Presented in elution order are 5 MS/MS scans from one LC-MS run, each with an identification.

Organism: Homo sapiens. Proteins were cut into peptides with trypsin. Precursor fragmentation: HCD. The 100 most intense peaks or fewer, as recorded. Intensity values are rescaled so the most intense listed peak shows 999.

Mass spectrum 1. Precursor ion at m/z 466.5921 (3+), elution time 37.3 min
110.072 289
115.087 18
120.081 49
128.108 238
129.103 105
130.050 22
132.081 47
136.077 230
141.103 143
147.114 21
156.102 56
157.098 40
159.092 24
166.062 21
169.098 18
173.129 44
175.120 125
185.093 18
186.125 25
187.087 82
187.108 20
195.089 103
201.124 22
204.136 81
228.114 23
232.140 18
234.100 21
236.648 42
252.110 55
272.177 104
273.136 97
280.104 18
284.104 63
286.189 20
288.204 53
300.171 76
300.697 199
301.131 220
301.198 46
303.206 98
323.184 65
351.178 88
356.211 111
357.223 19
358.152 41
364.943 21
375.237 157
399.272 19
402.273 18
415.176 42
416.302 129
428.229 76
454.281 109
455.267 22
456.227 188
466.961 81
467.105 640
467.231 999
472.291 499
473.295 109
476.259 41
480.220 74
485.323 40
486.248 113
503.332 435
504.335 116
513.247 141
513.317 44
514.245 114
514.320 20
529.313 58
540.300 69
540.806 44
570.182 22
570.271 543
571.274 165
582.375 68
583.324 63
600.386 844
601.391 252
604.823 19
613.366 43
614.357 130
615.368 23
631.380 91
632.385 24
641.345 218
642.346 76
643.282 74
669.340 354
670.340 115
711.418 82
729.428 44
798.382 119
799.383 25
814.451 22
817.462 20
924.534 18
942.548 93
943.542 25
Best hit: [Acetyl]-IYHGGVEPSLRK [0.99]
PTMs: acetylation on the N-terminus; Calculated monoisotopic mass: 1396.7463 Da
Fragment ions:
- y1, 147.114
- y3, 416.302
- y4, 503.332
- y5, 600.386
- y5(2+), 300.697
- y6, 729.428
- y9, 942.548
- y10(2+), 540.300
- b1, 156.102
- b3, 456.227
- b4, 513.247
- b5, 570.271
- b6, 669.340
- b7, 798.382
- y1-18, 129.103
- y2-17, 286.189
- y3-17, 399.272
- y4-18, 485.323
- y5-18, 582.375
- y6-18, 711.418
- y6-18(2+), 356.211
- y9-18, 924.534
- a1, 128.108
- a3, 428.229
- a6, 641.345
- int GV, 157.098
- int SL-28, 173.129
- int PS, 185.093
- int HG, 195.089
- int SL, 201.124
- int HGG, 252.110
- int YH-28, 273.136
- int YH, 301.131
- int HGGV, 351.178
- int SLR, 357.223
- int YHG, 358.152
- int YHGG, 415.176
- int PSLR, 454.281
- immonium H, 110.072
- immonium Y, 136.077
- y5(2+) 13C, 301.198
- y4 13C, 504.335
- y10(2+) 13C, 540.806
- b5 13C, 571.274
- y5 13C, 601.391
- a6 13C, 642.346
- b6 13C, 670.340
- b7 13C, 799.383

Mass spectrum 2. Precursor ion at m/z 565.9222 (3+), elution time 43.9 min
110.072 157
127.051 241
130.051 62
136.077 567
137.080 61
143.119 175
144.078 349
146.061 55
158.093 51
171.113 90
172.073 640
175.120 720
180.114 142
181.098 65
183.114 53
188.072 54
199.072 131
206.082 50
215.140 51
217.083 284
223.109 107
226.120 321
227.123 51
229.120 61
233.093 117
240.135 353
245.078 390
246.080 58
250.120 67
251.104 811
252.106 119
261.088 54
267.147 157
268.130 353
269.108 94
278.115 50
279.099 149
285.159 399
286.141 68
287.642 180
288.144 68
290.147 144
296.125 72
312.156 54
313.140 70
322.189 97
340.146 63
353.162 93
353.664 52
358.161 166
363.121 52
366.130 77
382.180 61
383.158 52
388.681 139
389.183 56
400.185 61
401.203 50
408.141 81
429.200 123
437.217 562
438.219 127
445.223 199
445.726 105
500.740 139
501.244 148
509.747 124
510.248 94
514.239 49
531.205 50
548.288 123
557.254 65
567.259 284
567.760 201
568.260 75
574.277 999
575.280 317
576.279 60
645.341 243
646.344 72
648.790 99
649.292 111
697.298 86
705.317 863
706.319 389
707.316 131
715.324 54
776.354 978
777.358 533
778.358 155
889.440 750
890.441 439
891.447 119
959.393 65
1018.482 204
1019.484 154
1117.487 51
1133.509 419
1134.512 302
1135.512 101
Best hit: NGLDYN[Deamidated]ELAMHFDR [0.99]
PTMs: deamidation on N6; Calculated monoisotopic mass: 1694.7359 Da
Fragment ions:
- y1, 175.120
- y2, 290.147
- y3, 437.217
- y4, 574.277
- y4(2+), 287.642
- y5, 705.317
- y5(2+), 353.162
- y6, 776.354
- y6(2+), 388.681
- y7, 889.440
- y7(2+), 445.223
- y8, 1018.482
- y8(2+), 509.747
- y9, 1133.509
- y10(2+), 648.790
- b2, 172.073
- b3, 285.159
- b4, 400.185
- y1-17, 158.093
- y4-17, 557.254
- y8-18(2+), 500.740
- y11-18(2+), 697.298
- b3-18, 267.147
- b3-17, 268.130
- b4-17, 383.158
- a2, 144.078
- int GL-28, 143.119
- int GL, 171.113
- int N[Deamidated]E-28, 217.083
- int LD, 229.120
- int N[Deamidated]E, 245.078
- int DY-28, 251.104
- int MH, 269.108
- int DY, 279.099
- int GLD, 286.141
- int AMH, 340.146
- int N[Deamidated]EL, 358.161
- int YN[Deamidated]E, 408.141
- int N[Deamidated]ELA, 429.200
- int MHFD, 531.205
- immonium H, 110.072
- immonium Y, 136.077
- immonium Y 13C, 137.080
- int N[Deamidated]E 13C, 246.080
- int DY-28 13C, 252.106
- y4(2+) 13C, 288.144
- y5(2+) 13C, 353.664
- y6(2+) 13C, 389.183
- y3 13C, 438.219
- y7(2+) 13C, 445.726
- y8-18(2+) 13C, 501.244
- y8(2+) 13C, 510.248
- y4 13C, 575.280
- y4 13C2, 576.279
- y10(2+) 13C, 649.292
- y5 13C, 706.319
- y5 13C2, 707.316
- y6 13C, 777.358
- y6 13C2, 778.358
- y7 13C, 890.441
- y7 13C2, 891.447
- y8 13C, 1019.484
- y9 13C, 1134.512
- y9 13C2, 1135.512

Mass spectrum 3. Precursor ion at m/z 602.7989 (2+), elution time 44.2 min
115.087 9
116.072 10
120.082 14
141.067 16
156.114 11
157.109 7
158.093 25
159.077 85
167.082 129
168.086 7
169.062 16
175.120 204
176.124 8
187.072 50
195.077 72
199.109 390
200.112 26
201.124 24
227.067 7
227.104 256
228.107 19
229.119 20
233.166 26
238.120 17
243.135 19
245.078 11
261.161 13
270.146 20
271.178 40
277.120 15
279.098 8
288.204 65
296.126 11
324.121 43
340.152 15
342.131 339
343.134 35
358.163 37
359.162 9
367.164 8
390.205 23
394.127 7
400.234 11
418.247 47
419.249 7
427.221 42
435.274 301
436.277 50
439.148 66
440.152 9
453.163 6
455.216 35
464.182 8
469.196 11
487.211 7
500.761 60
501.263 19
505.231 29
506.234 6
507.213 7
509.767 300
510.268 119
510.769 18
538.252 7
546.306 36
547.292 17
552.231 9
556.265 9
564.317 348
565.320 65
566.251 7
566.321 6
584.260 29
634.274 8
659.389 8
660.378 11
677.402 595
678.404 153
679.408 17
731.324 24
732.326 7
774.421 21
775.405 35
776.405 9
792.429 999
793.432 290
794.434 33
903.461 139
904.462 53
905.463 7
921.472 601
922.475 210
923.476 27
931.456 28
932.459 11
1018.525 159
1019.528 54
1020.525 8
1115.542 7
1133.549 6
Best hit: AN[Deamidated]PEDLEFIR [0.99]
PTMs: deamidation on N2; Calculated monoisotopic mass: 1203.5772 Da
Fragment ions:
- y1, 175.120
- y2, 288.204
- y3, 435.274
- y4, 564.317
- y5, 677.402
- y6, 792.429
- y7, 921.472
- y8, 1018.525
- y8(2+), 509.767
- y9, 1133.549
- b2, 187.072
- y1-18, 157.109
- y1-17, 158.093
- y2-17, 271.178
- y3-17, 418.247
- y4-18, 546.306
- y4-17, 547.292
- y5-18, 659.389
- y5-17, 660.378
- y6-18, 774.421
- y6-17, 775.405
- y7-18, 903.461
- y8-18(2+), 500.761
- y9-18, 1115.542
- b2-18, 169.062
- a2, 159.077
- int PE-28, 199.109
- int DL-28, 201.124
- int ED-18, 227.067
- int PE, 227.104
- int DL, 229.119
- int FI-28, 233.166
- int LE, 243.135
- int ED, 245.078
- int FI, 261.161
- int EF, 277.120
- int N[Deamidated]PE-18, 324.121
- int EDL-18, 340.152
- int N[Deamidated]PE, 342.131
- int EDL, 358.163
- int LEF, 390.205
- int PEDL, 455.216
- int DLEF, 505.231
- int PEDLE, 584.260
- int PEDLEF, 731.324
- immonium F, 120.082
- y1 13C, 176.124
- int PE-28 13C, 200.112
- int PE 13C, 228.107
- int N[Deamidated]PE 13C, 343.134
- y3-17 13C, 419.249
- y3 13C, 436.277
- y8-18(2+) 13C, 501.263
- int DLEF 13C, 506.234
- y8(2+) 13C, 510.268
- y8(2+) 13C2, 510.769
- y4 13C, 565.320
- y4 13C2, 566.321
- y5 13C, 678.404
- y5 13C2, 679.408
- int PEDLEF 13C, 732.326
- y6-17 13C, 776.405
- y6 13C, 793.432
- y6 13C2, 794.434
- y7-18 13C, 904.462
- y7-18 13C2, 905.463
- y7 13C, 922.475
- y7 13C2, 923.476
- y8 13C, 1019.528
- y8 13C2, 1020.525

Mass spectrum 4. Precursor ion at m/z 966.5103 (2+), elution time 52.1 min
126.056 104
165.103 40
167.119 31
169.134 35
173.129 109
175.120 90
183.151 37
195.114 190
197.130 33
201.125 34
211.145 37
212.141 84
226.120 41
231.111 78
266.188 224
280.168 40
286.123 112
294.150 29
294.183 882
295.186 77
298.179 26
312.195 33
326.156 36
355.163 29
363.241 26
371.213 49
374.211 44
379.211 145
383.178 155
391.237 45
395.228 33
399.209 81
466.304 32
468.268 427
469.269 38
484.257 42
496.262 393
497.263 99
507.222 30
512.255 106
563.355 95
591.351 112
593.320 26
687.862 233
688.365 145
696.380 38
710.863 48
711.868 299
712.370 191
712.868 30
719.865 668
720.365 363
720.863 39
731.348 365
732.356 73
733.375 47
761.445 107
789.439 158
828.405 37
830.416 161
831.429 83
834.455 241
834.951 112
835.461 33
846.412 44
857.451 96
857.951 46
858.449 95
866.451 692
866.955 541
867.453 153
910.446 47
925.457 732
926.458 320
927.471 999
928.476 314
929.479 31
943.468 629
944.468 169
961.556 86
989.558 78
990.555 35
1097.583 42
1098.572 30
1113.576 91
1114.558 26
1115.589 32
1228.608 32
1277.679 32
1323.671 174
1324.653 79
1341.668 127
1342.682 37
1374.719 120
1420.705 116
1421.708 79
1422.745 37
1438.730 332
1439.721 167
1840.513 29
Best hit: SLPPVPPM[Oxidation]GLPPPQEFGR [0.99]
PTMs: oxidation on M8; Calculated monoisotopic mass: 1930.9975 Da
Fragment ions:
- y1, 175.120
- y3, 379.211
- y6, 733.375
- y7, 830.416
- y8, 927.471
- y10, 1097.583
- y12, 1341.668
- y13, 1438.730
- y13(2+), 719.865
- y16(2+), 866.451
- b2, 201.125
- b3, 298.179
- b4, 395.228
- b6, 591.351
- y8-17, 910.446
- y12-64, 1277.679
- y12-18, 1323.671
- y12-17, 1324.653
- y13-64, 1374.719
- y13-18, 1420.705
- y13-64(2+), 687.862
- y13-18(2+), 710.863
- y16-64(2+), 834.455
- y16-18(2+), 857.451
- b3-18, 280.168
- a2, 173.129
- a6, 563.355
- int PPV, 294.183
- int PQE, 355.163
- int PPVP, 391.237
- int PPM[Oxidation]GL, 512.255
- int PPV 13C, 295.186
- y13-64(2+) 13C, 688.365
- y13(2+) 13C, 720.365
- y13(2+) 13C2, 720.863
- y16-64(2+) 13C, 834.951
- y16-18(2+) 13C, 857.951
- y16(2+) 13C, 866.955
- y16(2+) 13C2, 867.453
- y8 13C, 928.476
- y8 13C2, 929.479
- y12 13C, 1342.682
- y13-18 13C, 1421.708

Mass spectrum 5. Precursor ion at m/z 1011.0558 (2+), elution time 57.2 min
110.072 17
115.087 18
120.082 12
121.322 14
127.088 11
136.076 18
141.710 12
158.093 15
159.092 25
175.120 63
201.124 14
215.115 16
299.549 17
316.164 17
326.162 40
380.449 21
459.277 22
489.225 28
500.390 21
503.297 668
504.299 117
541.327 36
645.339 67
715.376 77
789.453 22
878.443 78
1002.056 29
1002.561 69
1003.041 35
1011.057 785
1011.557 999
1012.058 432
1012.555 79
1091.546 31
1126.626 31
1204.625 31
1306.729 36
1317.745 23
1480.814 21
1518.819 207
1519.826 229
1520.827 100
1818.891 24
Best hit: VVWRYLLNVYPDGLTGR [0.90]
PTMs: none; Calculated monoisotopic mass: 2020.0894 Da
Fragment ions:
- y1, 175.120
- y5, 503.297
- y7, 715.376
- y8, 878.443
- y10, 1091.546
- y11, 1204.625
- b4, 541.327
- b10, 1306.729
- b12, 1518.819
- y1-17, 158.093
- y2-17, 215.115
- y3-17, 316.164
- precursor-18(2+), 1002.056
- precursor(2+), 1011.057
- immonium Y, 136.076
- immonium W, 159.092
- y5 13C, 504.299
- precursor(2+) 13C, 1011.557
- precursor(2+) 13C2, 1012.058
- precursor(2+) 13C3, 1012.555
- b12 13C, 1519.826
- b12 13C2, 1520.827